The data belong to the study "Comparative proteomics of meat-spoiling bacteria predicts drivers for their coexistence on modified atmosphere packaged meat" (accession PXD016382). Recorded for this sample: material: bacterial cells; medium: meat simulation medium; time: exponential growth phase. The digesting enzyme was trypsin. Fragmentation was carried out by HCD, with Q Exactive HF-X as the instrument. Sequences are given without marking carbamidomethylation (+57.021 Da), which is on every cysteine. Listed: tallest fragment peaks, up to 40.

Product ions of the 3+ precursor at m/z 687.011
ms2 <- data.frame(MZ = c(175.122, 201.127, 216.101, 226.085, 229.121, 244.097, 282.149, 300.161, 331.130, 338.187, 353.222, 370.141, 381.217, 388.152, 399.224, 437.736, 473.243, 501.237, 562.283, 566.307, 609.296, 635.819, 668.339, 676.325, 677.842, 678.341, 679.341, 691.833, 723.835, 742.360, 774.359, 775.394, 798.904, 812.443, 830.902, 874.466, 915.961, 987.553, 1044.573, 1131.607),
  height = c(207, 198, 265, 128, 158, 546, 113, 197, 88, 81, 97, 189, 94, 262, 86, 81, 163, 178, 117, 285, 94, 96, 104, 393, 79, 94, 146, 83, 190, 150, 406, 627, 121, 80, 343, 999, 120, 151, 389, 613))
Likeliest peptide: EVAVITGGN[Deamidated]GGGRPDM[Oxidation]AQAGGK
Confidence: 85%
Other possibilities: none found
Elemental formula: C83H139N27O32S | Calculated monoisotopic mass: 2057.9800 Da | Protein's organism: Brochothrix thermosphacta | Observed mass: 2058.011 Da
Peak identities:
774.359,y17^2
830.902,y18^2
216.101,internal TGG
201.127,a2
300.161,b3
723.835,y16^2
229.121,b2
742.360,y17-CH4SO^2
798.904,y18-CH4SO^2
915.961,y20^2
282.149,b3-H2O
381.217,b4-H2O
678.341,y7
609.296,y13^2
331.130,internal TGGN[Deamidated]
399.224,b4
691.833,y16-CH4SO^2